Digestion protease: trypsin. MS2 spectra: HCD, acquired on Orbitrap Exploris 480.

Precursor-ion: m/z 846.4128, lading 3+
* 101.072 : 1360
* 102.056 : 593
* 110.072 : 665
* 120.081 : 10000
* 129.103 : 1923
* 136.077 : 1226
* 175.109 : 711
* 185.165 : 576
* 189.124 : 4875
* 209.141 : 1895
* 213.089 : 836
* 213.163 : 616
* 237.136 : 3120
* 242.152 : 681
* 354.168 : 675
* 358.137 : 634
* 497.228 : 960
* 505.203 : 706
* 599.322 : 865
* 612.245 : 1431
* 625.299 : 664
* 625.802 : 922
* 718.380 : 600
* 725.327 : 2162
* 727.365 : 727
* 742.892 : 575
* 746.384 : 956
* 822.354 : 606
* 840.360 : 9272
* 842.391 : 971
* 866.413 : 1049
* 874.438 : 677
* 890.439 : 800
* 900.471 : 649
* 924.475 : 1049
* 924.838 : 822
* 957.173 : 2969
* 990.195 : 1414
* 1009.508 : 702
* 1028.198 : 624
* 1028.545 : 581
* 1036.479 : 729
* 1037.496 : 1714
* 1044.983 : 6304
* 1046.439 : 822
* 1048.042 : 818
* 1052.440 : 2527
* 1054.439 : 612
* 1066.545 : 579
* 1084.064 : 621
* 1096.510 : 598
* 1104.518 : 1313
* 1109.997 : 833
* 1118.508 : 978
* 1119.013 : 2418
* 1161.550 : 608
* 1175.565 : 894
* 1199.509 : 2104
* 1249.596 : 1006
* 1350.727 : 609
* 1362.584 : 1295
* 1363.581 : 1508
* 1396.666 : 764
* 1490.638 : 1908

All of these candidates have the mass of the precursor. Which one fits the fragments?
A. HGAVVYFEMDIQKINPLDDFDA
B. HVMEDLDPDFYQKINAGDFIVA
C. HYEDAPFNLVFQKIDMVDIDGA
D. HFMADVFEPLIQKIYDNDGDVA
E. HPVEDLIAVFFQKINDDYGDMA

B, sequence HVMEDLDPDFYQKINAGDFIVA. Series b and y, matched ions: 1 for A, 13 for B, 0 for C, 1 for D and 0 for E.

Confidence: secure
Annotation: 101.072: immonium Q; 102.056: immonium E; 110.072: immonium H; 120.081: immonium F; 136.077: immonium Y; 185.165: IV-28 internal; 189.124: y2; 209.141: a2; 213.089: DP internal; 213.163: IV internal; 237.136: b2; 354.168: b6-18^2; 358.137: NAGD internal; 497.228: b4; 612.245: b5; 725.327: b6; 822.354: b7-18; 840.360: b7; 866.413: b14^2; 1036.479: b18-17^2; 1044.983: b18^2; 1052.440: b9; 1109.997: b19-17^2; 1118.508: b19^2; 1119.013: b19^2 iso1; 1199.509: b10; 1362.584: b11; 1363.581: b11 iso1; 1490.638: b12